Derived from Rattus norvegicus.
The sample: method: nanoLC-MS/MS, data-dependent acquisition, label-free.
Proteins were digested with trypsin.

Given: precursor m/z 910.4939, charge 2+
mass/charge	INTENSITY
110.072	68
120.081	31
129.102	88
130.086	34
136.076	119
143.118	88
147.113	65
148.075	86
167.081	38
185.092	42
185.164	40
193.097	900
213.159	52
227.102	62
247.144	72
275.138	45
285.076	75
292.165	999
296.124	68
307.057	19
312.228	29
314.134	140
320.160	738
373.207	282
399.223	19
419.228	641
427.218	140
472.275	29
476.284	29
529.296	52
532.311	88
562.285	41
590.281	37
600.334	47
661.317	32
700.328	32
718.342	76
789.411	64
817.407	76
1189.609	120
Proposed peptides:
1) [Carbamidomethyl]-YVVLVPSELYAGVPEK (prob. 75%)
2) another sequence or form (prob. 25%)
Precursor neutral mass: 1818.973 Da
Identified fragments:
  129.102 y1-H2O
  130.086 y1-NH3
  136.076 imm Y
  147.113 y1
  167.081 internal-PS-H2O
  185.092 internal-PS
  185.164 internal-VL-CO
  193.097 a1
  213.159 internal-VL
  227.102 internal-PE
  292.165 a2
  296.124 internal-PSE-H2O
  312.228 internal-VVL
  314.134 internal-PSE
  320.160 b2
  373.207 y3
  419.228 b3
  427.218 internal-PSEL
  472.275 y4
  529.296 y5
  532.311 b4
  590.281 internal-PSELY
  600.334 y6
  661.317 internal-PSELYA
  1189.609 y11